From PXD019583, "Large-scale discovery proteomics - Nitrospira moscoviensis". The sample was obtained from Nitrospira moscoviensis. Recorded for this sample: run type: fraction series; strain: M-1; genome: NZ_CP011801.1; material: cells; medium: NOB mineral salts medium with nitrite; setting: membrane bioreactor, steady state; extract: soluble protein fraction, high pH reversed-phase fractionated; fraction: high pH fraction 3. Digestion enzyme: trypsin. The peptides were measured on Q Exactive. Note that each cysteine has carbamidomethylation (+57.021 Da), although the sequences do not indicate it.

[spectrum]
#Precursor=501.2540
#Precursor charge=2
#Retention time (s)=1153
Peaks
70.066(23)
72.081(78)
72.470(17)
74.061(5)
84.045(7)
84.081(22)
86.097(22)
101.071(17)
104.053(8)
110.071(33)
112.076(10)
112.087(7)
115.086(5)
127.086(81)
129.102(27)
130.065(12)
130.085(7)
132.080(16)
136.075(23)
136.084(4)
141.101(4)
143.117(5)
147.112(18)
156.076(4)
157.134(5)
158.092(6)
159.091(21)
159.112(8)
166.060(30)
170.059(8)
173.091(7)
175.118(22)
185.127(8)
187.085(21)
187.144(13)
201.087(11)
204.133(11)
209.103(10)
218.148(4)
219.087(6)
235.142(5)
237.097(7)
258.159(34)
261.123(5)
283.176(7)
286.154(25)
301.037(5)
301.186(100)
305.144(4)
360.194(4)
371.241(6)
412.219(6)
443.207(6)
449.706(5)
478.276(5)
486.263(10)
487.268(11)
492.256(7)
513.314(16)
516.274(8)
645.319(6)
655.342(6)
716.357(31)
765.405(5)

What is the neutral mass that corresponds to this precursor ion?
Result 1000.493 Da; calc: (m/z − 1.00728) × 2.

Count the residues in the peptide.
9 residues.

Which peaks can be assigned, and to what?
70.07 = imm. P | 72.08 = imm. V | 84.05 = imm. E-H2O | 84.08 = imm. K-NH3 | 101.07 = imm. Q | 129.10 = y1-H2O | 130.09 = y1-NH3 | 147.11 = y1 | 159.09 = imm. W | 204.13 = y2 | 258.16 = a2 | 283.18 = y3-H2O | 286.15 = b2 | 301.19 = y3 | 412.22 = y4-NH3 | 443.21 = y8-NH3 2+ | 516.27 = y5 | 645.32 = y6 | 716.36 = y7

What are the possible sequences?
VWAESQPGK (very high)

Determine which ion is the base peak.
The peak at m/z 301.186 comes from y3, that is, the last 3 residues (PGK), charge 1+.

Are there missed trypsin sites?
No site was missed.

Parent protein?
histidine kinase (NITMOv2_1523, A0A0K2GAI2), residues 493 to 501.

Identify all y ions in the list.
y1, y2, y3, y5, y6 and y7.